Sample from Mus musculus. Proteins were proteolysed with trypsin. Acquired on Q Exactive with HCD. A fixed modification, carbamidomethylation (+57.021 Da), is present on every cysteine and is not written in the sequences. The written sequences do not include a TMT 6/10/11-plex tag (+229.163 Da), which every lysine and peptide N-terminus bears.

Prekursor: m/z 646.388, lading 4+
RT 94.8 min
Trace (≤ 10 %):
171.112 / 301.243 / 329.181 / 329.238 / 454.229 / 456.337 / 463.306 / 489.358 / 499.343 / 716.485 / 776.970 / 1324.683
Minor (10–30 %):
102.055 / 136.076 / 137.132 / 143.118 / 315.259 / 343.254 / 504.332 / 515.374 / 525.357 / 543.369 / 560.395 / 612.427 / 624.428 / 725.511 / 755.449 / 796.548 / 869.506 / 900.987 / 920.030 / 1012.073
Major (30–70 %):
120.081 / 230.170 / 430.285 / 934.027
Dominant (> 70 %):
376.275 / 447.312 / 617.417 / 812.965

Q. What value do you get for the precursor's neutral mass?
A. 2581.523 Da, found by subtracting 1.00728 from the m/z and multiplying the difference by 4.

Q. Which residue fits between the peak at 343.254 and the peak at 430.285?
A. Peak-to-peak difference 87.031; matches serine (S), residue mass 87.032.

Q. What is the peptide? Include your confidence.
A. LSIPDFLRPLQDLEVGLAK
Probability correct: 99%

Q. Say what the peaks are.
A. b12²⁺ at 812.965, y2 at 447.312, y1 at 376.275, y4 at 617.417, cleaved tag at 230.170, b14²⁺ at 934.027, imm F at 120.081, b2 at 430.285, b3 at 543.369, b5 at 755.449, b13²⁺ at 869.506, b1 at 343.254, y3 at 560.395, b3-H2O at 525.357, b16²⁺ at 1012.073, imm E at 102.055, a1 at 315.259, int GL-CO at 143.118, a3 at 515.374, y5 at 716.485, int GL at 171.112, int PLQD at 454.229

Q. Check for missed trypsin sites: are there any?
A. Missed cleavages: none.

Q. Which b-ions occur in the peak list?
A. b1, b2, b3, b5, b12, b13, b14 and b16.